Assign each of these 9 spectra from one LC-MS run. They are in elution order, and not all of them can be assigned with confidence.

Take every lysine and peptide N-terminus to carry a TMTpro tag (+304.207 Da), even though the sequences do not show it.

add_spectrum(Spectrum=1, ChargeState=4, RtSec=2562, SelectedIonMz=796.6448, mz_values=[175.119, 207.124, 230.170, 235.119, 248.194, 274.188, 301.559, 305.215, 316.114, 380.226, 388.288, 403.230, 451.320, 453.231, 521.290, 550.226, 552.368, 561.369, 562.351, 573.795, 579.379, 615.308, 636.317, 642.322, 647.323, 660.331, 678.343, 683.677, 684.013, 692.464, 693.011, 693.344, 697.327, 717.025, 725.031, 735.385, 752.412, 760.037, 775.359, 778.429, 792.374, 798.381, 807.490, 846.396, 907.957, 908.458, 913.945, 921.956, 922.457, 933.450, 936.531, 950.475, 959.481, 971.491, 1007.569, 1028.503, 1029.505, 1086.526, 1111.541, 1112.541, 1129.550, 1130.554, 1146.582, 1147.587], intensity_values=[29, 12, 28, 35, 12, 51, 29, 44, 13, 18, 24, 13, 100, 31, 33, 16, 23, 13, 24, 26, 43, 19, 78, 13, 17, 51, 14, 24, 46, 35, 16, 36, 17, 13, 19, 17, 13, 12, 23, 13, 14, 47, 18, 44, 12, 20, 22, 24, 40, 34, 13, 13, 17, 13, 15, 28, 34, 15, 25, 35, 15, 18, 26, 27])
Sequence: RTQS(+79.97)SGQDGRPQEEPHAEDLQK at M+2
Chance of being right: 0.55
Lower-ranked matches: RT(+79.97)QSSGQDGRPQEEPHAEDLQK at M+2 - 0.25; RTQSS(+79.97)GQDGRPQEEPHAEDLQK at M+2 - 0.05
Protein match: Phosphatidylinositol 4-phosphate 5-kinase type-1 gamma (Pip5k1c, O70161); Protein positions: 551-572; Neutral mass: 3182.550 Da (M+2 peak)
Fragment assignments for the first candidate: 451.320 -> y1, 579.379 -> y2, 692.464 -> y3, 807.490 -> y4, 936.531 -> y5, 1007.569 -> y6, 561.369 -> y2-H2O, 562.351 -> y2-NH3, 380.226 -> b4-H3PO4 2+, 1146.582 -> b8-H3PO4, 573.795 -> b8-H3PO4 2+, 921.956 -> b14-H3PO4 2+, 316.114 -> int AED, 550.226 -> int PHAED, 305.215 -> intact tag, 922.457 -> b14-H3PO4 2+ isotope, 1147.587 -> b8-H3PO4 isotope

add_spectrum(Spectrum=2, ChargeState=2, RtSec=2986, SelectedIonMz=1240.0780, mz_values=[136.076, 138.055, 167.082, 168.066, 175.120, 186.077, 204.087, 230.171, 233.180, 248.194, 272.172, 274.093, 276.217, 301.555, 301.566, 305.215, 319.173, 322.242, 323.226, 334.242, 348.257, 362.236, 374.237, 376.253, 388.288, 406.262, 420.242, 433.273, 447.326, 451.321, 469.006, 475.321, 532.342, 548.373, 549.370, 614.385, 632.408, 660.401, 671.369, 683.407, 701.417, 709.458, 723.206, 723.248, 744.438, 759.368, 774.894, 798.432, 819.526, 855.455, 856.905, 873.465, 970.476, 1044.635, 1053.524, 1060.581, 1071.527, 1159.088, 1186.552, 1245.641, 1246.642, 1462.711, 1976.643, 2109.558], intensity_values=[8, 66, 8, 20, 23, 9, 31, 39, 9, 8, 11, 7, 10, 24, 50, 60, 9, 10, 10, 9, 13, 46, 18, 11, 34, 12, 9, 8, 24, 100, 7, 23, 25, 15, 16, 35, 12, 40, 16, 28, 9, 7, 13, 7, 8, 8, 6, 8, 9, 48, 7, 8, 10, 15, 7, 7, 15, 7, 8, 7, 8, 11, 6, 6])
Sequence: GLGQM(+15.99)TTNADTDGDS(+79.97)YK at M+1
Chance of being right: 0.75
Lower-ranked matches: GLGQM(+15.99)TTNADT(+79.97)DGDSYK at M+1 - 0.10
Protein match: Beta-adducin (Add2, Q9QYB8); Protein positions: 664-680; Neutral mass: 2478.141 Da (M+1 peak)
Fragment assignments for the first candidate: 451.321 -> y1, 614.385 -> y2, 362.236 -> b1, 475.321 -> b2, 532.342 -> b3, 660.401 -> b4, 683.407 -> y3-H3PO4, 798.432 -> y4-H3PO4, 855.455 -> y5-H3PO4, 970.476 -> y6-H3PO4, 1071.527 -> y7-H3PO4, 1186.552 -> y8-H3PO4, 1245.641 -> b10-CH4SO, 334.242 -> a1, 447.326 -> a2, 632.408 -> a4, 136.076 -> immonium Y, 305.215 -> intact tag, 1246.642 -> b10-CH4SO isotope

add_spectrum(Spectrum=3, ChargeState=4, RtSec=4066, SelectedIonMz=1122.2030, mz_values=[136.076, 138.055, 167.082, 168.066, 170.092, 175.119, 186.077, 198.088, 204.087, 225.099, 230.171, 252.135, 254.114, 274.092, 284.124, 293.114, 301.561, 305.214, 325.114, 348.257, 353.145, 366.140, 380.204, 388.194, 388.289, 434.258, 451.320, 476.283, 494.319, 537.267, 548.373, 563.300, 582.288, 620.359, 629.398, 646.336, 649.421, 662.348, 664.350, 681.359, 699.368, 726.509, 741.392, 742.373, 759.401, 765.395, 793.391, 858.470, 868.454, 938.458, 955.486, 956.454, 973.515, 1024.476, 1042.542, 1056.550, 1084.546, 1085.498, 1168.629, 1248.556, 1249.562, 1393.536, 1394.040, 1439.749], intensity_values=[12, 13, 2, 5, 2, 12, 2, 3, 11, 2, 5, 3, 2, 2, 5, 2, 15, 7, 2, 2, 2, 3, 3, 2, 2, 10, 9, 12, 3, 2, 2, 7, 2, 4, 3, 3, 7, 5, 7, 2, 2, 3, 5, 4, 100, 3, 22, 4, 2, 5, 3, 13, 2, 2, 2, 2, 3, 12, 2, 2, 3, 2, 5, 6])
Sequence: EETEYEYSGSEEEDDSHGEEGEPS(+79.97)S(+79.97)IM(+15.99)NVPGESTLR at M+1
Chance of being right: 0.10
Lower-ranked matches: EETEYEYS(+79.97)GSEEEDDSHGEEGEPSS(+79.97)IM(+15.99)NVPGESTLR at M+1 - 0.10; EETEYEYSGSEEEDDS(+79.97)HGEEGEPSS(+79.97)IM(+15.99)NVPGESTLR at M+1 - 0.10; EETEYEYS(+79.97)GSEEEDDSHGEEGEPS(+79.97)SIM(+15.99)NVPGESTLR at M+1 - 0.10; another sequence or form - 0.60
Neutral mass: 4484.783 Da (M+1 peak)
Fragment assignments for the first candidate: 175.119 -> y1, 476.283 -> y4, 662.348 -> y6, 759.401 -> y7, 380.204 -> y7 2+, 858.470 -> y8, 434.258 -> b1, 563.300 -> b2, 664.350 -> b3, 793.391 -> b4, 956.454 -> b5, 1085.498 -> b6, 1248.556 -> b7, 741.392 -> y7-H2O, 742.373 -> y7-NH3, 955.486 -> y9-NH3, 1168.629 -> y11-CH4SO, 646.336 -> b3-H2O, 765.395 -> a4, 225.099 -> int SH, 284.124 -> int GEP, 293.114 -> int EY, 136.076 -> immonium Y, 305.214 -> intact tag, 1249.562 -> b7 isotope

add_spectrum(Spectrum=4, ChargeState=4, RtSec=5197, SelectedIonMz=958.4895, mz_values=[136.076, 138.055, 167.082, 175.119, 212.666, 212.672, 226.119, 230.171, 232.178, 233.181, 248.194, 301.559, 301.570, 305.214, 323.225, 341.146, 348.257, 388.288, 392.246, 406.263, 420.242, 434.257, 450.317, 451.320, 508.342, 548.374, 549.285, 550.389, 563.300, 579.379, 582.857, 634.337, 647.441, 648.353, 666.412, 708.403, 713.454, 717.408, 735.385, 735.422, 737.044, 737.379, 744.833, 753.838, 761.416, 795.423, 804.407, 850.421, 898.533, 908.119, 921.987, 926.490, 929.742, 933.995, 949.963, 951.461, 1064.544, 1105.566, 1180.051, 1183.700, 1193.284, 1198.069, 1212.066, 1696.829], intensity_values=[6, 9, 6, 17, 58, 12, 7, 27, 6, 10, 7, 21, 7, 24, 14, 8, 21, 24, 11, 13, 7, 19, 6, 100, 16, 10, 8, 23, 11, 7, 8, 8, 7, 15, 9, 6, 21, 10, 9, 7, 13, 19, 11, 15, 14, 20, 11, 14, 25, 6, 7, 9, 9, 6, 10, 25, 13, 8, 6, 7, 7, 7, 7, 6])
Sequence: EEATSELPGAERPGRPASS(+79.97)PQDATIGQYVK at M+1
Chance of being right: 0.70
Lower-ranked matches: EEATSELPGAERPGRPAS(+79.97)SPQDATIGQYVK at M+1 - 0.15
Protein match: KN motif and ankyrin repeat domain-containing protein 4 (Kank4, Q6P9J5); Protein positions: 542-571; Neutral mass: 3829.929 Da (M+1 peak)
Fragment assignments for the first candidate: 451.320 -> y1, 550.389 -> y2, 713.454 -> y3, 898.533 -> y5, 1183.700 -> y8, 434.257 -> b1, 563.300 -> b2, 634.337 -> b3, 735.385 -> b4, 951.461 -> b6, 1064.544 -> b7, 804.407 -> b5-H2O, 406.263 -> a1, 226.119 -> int PGA, 341.146 -> int PQD, 136.076 -> immonium Y, 305.214 -> intact tag

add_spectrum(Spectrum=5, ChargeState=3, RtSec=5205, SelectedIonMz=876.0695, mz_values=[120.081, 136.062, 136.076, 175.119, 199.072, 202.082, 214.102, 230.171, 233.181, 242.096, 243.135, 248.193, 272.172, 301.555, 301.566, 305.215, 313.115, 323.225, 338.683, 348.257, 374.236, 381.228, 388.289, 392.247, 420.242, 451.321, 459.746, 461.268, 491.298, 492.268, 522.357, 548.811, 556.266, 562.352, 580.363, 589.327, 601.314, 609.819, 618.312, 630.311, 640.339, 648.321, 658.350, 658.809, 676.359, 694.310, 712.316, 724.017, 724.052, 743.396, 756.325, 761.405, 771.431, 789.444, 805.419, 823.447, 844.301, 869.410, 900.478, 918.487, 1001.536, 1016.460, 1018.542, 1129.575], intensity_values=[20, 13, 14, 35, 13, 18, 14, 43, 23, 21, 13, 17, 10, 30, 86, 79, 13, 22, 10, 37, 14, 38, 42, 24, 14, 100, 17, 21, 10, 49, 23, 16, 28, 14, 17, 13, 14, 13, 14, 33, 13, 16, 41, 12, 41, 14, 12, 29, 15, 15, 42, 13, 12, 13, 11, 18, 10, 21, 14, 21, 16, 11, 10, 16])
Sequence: SS(+79.97)AGSLESNVEGSIISS(+79.97)PHM(+15.99)R at M+1
Chance of being right: 0.45
Lower-ranked matches: S(+79.97)SAGSLESNVEGSIISS(+79.97)PHM(+15.99)R at M+1 - 0.25; SS(+79.97)AGSLESNVEGSIIS(+79.97)SPHM(+15.99)R at M+1 - 0.10; S(+79.97)SAGSLESNVEGSIIS(+79.97)SPHM(+15.99)R at M+1 - 0.05; another sequence or form - 0.15
Protein match: IQ motif and Sec7 domain 1 (Iqsec1, E9PUA3); Protein positions: 923-943; Neutral mass: 2625.187 Da (M+1 peak)
Fragment assignments for the first candidate: 175.119 -> y1, 556.266 -> y4, 392.247 -> b1, 1016.460 -> b7, 492.268 -> y4-CH4SO, 712.316 -> y6-H3PO4, 461.268 -> b2-H3PO4, 589.327 -> b4-H3PO4, 676.359 -> b5-H3PO4, 756.325 -> b5-H2O, 789.444 -> b6-H3PO4, 869.410 -> b6-H2O, 918.487 -> b7-H3PO4, 305.215 -> intact tag

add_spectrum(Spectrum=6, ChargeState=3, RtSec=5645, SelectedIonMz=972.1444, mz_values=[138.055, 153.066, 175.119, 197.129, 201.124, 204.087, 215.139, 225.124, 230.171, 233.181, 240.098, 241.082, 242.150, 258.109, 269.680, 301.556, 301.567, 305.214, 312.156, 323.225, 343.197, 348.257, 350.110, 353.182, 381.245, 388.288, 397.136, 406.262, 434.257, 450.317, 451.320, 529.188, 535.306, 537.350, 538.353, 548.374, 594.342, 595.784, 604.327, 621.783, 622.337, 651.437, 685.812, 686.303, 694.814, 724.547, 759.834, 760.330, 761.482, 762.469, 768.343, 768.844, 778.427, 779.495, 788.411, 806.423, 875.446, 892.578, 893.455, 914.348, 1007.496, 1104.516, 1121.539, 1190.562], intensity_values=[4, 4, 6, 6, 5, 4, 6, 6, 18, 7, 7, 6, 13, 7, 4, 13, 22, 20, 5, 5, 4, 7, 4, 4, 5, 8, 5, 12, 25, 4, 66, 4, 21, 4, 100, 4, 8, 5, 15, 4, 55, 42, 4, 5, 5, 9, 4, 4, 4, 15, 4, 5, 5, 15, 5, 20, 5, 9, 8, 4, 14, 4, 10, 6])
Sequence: ETSPSSNNS(+79.97)SEELSSTLQLSK at M+1
Chance of being right: 0.75
Lower-ranked matches: ETSPSSNNSS(+79.97)EELSSTLQLSK at M+1 - 0.10; ETSPSSNNSSEELS(+79.97)STLQLSK at M+1 - 0.05
Protein match: N-terminal EF-hand calcium-binding protein 1 (Necab1, Q8BG18); Protein positions: 6-26; Neutral mass: 2913.411 Da (M+1 peak)
Fragment assignments for the first candidate: 451.320 -> y1, 538.353 -> y2, 269.680 -> y2 2+, 651.437 -> y3, 779.495 -> y4, 892.578 -> y5, 434.257 -> b1, 535.306 -> b2, 622.337 -> b3, 806.423 -> b5, 893.455 -> b6, 1007.496 -> b7, 1121.539 -> b8, 761.482 -> y4-H2O, 762.469 -> y4-NH3, 381.245 -> y4-H2O 2+, 604.327 -> b3-H2O, 788.411 -> b5-H2O, 875.446 -> b6-H2O, 1104.516 -> b8-NH3, 1190.562 -> b9-H3PO4, 406.262 -> a1, 594.342 -> a3, 778.427 -> a5, 197.129 -> int TL-H2O, 201.124 -> int LS, 215.139 -> int TL, 242.150 -> int LQ, 343.197 -> int TLQ, 305.214 -> intact tag

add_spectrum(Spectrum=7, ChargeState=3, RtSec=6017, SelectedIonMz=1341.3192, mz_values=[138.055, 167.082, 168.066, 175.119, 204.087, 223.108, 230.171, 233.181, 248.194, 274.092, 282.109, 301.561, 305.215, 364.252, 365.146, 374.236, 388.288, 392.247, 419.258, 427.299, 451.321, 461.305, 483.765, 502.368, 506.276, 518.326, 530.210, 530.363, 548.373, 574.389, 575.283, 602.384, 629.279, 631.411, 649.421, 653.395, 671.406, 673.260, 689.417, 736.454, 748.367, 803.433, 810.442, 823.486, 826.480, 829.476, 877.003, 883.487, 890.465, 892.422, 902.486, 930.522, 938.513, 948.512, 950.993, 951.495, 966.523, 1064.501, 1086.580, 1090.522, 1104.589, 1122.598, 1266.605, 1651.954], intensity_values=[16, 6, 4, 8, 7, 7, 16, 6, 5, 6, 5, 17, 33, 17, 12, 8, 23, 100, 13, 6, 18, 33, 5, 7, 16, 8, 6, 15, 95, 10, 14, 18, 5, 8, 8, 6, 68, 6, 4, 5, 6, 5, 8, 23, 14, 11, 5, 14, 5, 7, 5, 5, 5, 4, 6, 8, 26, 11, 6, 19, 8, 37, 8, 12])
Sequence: NVGNNSFNDIM(+15.99)EANLPS(+79.97)PSPKPTPSSDMTVR at M+1
Chance of being right: 0.75
Lower-ranked matches: NVGNNSFNDIM(+15.99)EANLPSPS(+79.97)PKPTPSSDMTVR at M+1 - 0.10; another sequence or form - 0.15
Protein match: Arf-GAP with SH3 domain, ANK repeat and PH domain-containing protein 1 (Asap1, Q9QWY8); Protein positions: 524-554; Neutral mass: 4020.936 Da (M+1 peak)
Fragment assignments for the first candidate: 175.119 -> y1, 506.276 -> y4, 892.422 -> y8, 1090.522 -> y10, 810.442 -> y12 2+, 902.486 -> y14 2+, 419.258 -> b1, 518.326 -> b2, 803.433 -> b5, 890.465 -> b6, 1266.605 -> b9, 305.215 -> intact tag

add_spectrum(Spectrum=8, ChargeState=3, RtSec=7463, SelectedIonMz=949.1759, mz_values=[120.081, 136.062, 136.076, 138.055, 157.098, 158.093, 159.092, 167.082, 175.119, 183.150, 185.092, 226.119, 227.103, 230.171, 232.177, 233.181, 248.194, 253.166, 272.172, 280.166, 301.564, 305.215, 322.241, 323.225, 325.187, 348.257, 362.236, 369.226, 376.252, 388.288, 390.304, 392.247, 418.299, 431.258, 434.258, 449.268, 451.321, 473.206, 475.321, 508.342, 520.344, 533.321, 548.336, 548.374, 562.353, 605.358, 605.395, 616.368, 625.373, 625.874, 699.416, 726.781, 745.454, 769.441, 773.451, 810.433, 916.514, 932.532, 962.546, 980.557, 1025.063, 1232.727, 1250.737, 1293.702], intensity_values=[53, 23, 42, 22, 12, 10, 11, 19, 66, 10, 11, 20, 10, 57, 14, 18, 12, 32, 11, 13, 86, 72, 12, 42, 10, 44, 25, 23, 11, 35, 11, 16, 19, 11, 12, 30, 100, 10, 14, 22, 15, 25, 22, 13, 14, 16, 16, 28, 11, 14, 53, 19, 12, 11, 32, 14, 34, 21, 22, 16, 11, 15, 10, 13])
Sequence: GSVGPAPS(+79.97)LSELDLRPPSPINLSR at M+2
Chance of being right: 0.50
Lower-ranked matches: GSVGPAPSLS(+79.97)ELDLRPPSPINLSR at M+2 - 0.20; GSVGPAPSLSELDLRPPS(+79.97)PINLSR at M+2 - 0.20
Protein match: Proline-rich transmembrane protein 3 (Prrt3, Q6PE13); Protein positions: 782-805; Neutral mass: 2844.506 Da (M+2 peak)
Fragment assignments for the first candidate: 175.119 -> y1, 699.416 -> y6, 980.557 -> y9, 625.373 -> y11 2+, 362.236 -> b1, 449.268 -> b2, 548.336 -> b3, 605.358 -> b4, 773.451 -> b6, 158.093 -> y1-NH3, 962.546 -> y9-H2O, 616.368 -> y11-H2O 2+, 431.258 -> b2-H2O, 520.344 -> a3, 745.454 -> a6, 226.119 -> int GPA, 325.187 -> int PIN, 305.215 -> intact tag, 625.874 -> y11 2+ isotope

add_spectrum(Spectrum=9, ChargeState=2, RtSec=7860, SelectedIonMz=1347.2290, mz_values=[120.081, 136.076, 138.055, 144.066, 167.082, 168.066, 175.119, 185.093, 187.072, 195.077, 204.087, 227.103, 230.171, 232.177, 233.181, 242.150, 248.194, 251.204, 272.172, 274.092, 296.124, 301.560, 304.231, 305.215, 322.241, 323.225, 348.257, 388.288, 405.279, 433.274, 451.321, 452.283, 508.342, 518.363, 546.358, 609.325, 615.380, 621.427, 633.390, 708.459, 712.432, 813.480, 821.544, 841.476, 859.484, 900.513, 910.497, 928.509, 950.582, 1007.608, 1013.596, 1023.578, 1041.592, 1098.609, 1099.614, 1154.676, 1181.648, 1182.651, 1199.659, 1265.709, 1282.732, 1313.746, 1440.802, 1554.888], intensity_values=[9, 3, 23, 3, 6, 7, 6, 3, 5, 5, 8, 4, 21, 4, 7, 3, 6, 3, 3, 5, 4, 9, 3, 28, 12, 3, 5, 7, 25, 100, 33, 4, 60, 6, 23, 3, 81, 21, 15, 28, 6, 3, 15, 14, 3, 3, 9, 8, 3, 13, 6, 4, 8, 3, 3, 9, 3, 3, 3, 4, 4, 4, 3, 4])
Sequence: QLSPES(+79.97)LGTLQFGELSLGK at M+1
Chance of being right: 0.80
Lower-ranked matches: QLS(+79.97)PESLGTLQFGELSLGK at M+1 - 0.15
Protein match: Microtubule-associated protein 1A (Map1a, Q9QYR6); Protein positions: 1203-1221; Neutral mass: 2692.443 Da (M+1 peak)
Fragment assignments for the first candidate: 451.321 -> y1, 508.342 -> y2, 621.427 -> y3, 708.459 -> y4, 821.544 -> y5, 950.582 -> y6, 1007.608 -> y7, 1154.676 -> y8, 1282.732 -> y9, 433.274 -> b1, 546.358 -> b2, 633.390 -> b3, 859.484 -> b5, 1265.709 -> y9-NH3, 615.380 -> b3-H2O, 712.432 -> b4-H2O, 841.476 -> b5-H2O, 928.509 -> b6-H3PO4, 1041.592 -> b7-H3PO4, 1098.609 -> b8-H3PO4, 1199.659 -> b9-H3PO4, 1440.802 -> b11-H3PO4, 405.279 -> a1, 518.363 -> a2, 167.082 -> int SP-H2O, 185.093 -> int SP, 187.072 -> int GE, 227.103 -> int PE, 242.150 -> int LQ, 120.081 -> immonium F, 305.215 -> intact tag, 1099.614 -> b8-H3PO4 isotope

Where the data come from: The biological source of the sample is Mus musculus. The sample was digested using trypsin. Instrument and fragmentation method: Q Exactive HF, HCD.